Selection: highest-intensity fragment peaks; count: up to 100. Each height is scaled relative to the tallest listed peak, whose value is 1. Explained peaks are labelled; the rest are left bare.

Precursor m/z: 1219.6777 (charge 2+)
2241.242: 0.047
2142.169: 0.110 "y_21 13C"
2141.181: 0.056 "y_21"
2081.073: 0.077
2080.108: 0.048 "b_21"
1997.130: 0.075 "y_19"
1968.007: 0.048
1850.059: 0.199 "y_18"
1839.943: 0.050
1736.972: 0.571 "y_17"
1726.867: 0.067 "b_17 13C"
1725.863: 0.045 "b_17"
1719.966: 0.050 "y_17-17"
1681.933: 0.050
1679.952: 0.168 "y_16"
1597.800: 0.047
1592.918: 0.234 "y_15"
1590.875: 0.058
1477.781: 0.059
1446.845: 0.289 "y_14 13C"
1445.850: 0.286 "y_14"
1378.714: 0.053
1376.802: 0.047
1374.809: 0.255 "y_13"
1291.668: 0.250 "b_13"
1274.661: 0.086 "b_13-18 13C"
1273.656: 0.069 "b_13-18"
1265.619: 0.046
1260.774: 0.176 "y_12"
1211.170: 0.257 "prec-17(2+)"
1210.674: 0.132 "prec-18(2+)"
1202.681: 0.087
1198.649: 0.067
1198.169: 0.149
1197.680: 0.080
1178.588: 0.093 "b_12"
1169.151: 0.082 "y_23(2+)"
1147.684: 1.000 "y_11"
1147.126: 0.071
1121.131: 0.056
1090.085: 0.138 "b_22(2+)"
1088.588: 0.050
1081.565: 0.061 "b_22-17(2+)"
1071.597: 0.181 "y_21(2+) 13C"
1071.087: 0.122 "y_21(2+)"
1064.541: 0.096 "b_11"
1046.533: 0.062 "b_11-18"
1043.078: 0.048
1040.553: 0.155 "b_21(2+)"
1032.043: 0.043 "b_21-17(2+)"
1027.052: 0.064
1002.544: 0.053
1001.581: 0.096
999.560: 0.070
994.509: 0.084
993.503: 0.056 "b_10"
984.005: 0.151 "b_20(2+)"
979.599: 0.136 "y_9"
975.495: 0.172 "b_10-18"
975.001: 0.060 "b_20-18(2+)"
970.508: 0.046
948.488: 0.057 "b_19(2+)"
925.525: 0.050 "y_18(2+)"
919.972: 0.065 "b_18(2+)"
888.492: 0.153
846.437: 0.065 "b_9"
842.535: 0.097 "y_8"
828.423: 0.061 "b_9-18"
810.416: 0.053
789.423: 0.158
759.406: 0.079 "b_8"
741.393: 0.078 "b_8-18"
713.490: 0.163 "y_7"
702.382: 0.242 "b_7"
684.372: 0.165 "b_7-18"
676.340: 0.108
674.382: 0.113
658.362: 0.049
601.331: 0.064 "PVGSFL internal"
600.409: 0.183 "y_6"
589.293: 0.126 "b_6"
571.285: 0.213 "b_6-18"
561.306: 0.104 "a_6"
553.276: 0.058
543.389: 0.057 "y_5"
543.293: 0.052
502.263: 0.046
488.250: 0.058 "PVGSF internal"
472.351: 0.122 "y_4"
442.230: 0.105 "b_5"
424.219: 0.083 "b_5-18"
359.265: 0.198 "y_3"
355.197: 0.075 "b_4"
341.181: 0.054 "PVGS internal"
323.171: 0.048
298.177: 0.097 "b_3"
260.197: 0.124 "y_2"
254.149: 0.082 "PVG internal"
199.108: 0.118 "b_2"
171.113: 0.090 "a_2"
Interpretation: TPVGSFLGSFANLPAHELGAIVLK
Estimated probability: 99%
Modified residues: none | Formula: C114H180N28O31 | Error: +1.6 ppm | Explained intensity: 79% | Cleavages seen: 21 of 23 | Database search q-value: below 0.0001 | Precursor neutral mass: 2437.341 Da

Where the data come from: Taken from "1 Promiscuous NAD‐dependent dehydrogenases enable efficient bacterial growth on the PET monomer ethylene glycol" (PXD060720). Taxon: Paracoccus denitrificans SD1. Sample conditions: material: cells. For digestion, trypsin was used. Measured on Orbitrap Exploris 480 (HCD).